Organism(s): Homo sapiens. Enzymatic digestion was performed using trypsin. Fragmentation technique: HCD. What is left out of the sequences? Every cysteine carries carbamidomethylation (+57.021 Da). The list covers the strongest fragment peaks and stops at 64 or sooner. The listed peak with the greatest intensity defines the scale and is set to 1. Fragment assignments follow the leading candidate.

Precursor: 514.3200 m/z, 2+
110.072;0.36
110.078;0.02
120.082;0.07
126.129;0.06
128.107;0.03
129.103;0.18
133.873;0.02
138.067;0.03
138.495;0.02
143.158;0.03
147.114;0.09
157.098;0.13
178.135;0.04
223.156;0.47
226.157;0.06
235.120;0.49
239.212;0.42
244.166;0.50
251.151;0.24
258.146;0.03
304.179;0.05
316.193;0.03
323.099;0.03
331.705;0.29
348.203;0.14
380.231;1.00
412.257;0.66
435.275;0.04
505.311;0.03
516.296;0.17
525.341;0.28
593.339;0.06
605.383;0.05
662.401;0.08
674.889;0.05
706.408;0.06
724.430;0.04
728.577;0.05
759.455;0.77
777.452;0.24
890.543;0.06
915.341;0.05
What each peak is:
imm H 110.072
a1 128.107
y1-H2O 129.103
y1 147.114
internal HL-CO 223.156
y2-H2O 226.157
internal PH 235.120
y2 244.166
internal HL 251.151
y6^2 331.705
internal IPH 348.203
y7^2 380.231
y4 412.257
precursor-H2O^2 505.311
internal PHLPA 516.296
y5 525.341
y6 662.401
y7 759.455
Putative IDs:
1) [Acetyl]-IIPHLPAPK - 99%
Elemental formula: C50H82N12O11
Neutral mass: 1026.625 Da
Stretches of unproven order: I1-I2, P6-A7